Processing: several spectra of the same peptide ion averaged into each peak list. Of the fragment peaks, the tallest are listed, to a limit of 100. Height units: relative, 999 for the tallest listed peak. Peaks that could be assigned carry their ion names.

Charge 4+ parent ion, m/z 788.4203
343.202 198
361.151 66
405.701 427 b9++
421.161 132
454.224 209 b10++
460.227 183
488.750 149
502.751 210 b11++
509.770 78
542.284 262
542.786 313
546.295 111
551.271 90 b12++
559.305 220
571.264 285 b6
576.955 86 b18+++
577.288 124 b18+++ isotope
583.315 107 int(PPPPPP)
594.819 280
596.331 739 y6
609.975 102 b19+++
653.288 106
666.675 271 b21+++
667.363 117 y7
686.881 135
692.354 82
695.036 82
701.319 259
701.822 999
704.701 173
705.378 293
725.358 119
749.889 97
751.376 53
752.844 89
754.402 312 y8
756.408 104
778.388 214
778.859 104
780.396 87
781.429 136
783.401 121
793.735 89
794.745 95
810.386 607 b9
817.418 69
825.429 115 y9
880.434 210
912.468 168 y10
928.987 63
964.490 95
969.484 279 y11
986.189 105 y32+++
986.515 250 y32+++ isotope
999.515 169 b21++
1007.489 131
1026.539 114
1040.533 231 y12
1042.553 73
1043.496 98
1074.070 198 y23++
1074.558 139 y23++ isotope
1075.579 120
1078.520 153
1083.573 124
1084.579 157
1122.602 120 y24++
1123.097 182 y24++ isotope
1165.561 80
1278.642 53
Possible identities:
1. GHAPAHPAAPPPPPPHAQVVALAGSASAPPAPSK - fairly confident
Calculated mass: 3149.6523 Da
Bonds covered: 16 of 33
Residues whose order the peaks leave open: G1-H2, A3-H6, P7-A9, P13-Q18, V20-A21, P29-K34

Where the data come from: This one is from Zea mays. Spectra were acquired by CID fragmentation.